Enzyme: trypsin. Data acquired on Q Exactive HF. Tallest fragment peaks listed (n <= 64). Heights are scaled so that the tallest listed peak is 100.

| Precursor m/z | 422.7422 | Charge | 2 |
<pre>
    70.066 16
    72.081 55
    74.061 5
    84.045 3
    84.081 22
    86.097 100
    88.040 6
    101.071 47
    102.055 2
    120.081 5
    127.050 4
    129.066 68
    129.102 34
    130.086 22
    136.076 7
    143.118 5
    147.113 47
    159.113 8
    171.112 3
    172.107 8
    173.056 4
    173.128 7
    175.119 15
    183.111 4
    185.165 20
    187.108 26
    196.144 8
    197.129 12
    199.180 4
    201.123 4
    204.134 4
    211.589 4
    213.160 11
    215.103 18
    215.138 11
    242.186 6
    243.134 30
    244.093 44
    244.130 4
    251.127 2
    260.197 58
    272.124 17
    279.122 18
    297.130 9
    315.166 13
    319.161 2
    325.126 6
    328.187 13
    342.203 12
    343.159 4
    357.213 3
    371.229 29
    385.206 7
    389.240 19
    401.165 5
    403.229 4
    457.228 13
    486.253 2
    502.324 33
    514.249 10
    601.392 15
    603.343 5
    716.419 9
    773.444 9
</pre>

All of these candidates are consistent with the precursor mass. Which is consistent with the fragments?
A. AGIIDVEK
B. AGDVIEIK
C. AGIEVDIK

The peptide is AGDVIEIK (B).

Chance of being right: 99%
Fragment ions: 147.113 y1 | 260.197 y2 | 389.240 y3 | 502.324 y4 | 601.392 y5 | 716.419 y6 | 773.444 y7 | 129.066 b2 | 244.093 b3 | 343.159 b4 | 129.102 y1-18 | 130.086 y1-17 | 242.186 y2-18 | 371.229 y3-18 | 101.071 a2 | 315.166 a4 | 173.056 GD internal | 185.165 VI-28 internal | 187.108 DV-28 internal | 213.160 VI internal | 215.103 DV internal | 215.138 IE-28 internal | 243.134 IE internal | 272.124 GDV internal | 328.187 DVI internal | 342.203 VIE internal | 385.206 GDVI internal | 457.228 DVIE internal | 72.081 imm V | 84.045 imm E-18 | 84.081 imm K-17 | 86.097 imm L/I | 88.040 imm D | 102.055 imm E